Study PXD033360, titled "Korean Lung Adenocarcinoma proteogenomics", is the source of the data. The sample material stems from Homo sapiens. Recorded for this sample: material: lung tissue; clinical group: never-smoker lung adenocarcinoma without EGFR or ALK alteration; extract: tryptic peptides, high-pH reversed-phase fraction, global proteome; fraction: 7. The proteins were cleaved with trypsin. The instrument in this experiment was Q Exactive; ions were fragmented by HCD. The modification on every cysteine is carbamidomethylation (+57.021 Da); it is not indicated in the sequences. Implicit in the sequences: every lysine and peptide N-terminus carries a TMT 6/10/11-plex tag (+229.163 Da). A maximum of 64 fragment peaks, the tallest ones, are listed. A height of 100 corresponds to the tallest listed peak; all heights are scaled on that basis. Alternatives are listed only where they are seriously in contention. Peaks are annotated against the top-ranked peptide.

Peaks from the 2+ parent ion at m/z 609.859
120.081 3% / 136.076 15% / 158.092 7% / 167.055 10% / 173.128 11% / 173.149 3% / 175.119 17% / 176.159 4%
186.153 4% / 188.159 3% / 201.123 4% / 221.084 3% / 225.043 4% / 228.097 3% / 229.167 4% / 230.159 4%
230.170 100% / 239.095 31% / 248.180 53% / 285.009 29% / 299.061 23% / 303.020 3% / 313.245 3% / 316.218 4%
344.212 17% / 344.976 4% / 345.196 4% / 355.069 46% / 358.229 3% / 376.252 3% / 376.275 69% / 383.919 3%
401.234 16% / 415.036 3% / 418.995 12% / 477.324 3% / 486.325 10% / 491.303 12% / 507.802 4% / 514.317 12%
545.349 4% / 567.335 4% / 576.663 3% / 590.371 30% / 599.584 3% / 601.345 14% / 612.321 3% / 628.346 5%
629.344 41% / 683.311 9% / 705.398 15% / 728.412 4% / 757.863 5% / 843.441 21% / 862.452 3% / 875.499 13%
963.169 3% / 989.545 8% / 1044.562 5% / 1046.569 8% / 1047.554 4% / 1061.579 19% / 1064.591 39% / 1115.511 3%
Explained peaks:
y1 +K: 376.28
y2 +D: 491.30
y3 +V: 590.37
y4 +D: 705.40
y6 +GI: 875.50
b1 +N: 344.21
b2 +G: 401.23
b3 +I: 514.32
b4 +D: 629.34
b5 +V: 728.41
b6 +D: 843.44
b4-NH3: 612.32
a1: 316.22
a3: 486.33
p-NH3(2+): 601.35
tag ion: 230.17
Peptide candidates:
1) NGIDVDK: 99%
Modified residues: only the fixed ones | Theoretical neutral mass: 1217.7021 Da | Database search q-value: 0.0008 | Source protein: Deoxynucleoside triphosphate triphosphohydrolase SAMHD1 (SAMHD1, Q9Y3Z3) | Taxon: Homo sapiens | Neutral mass: 1217.703 Da | Order not fixed by the main ion series: none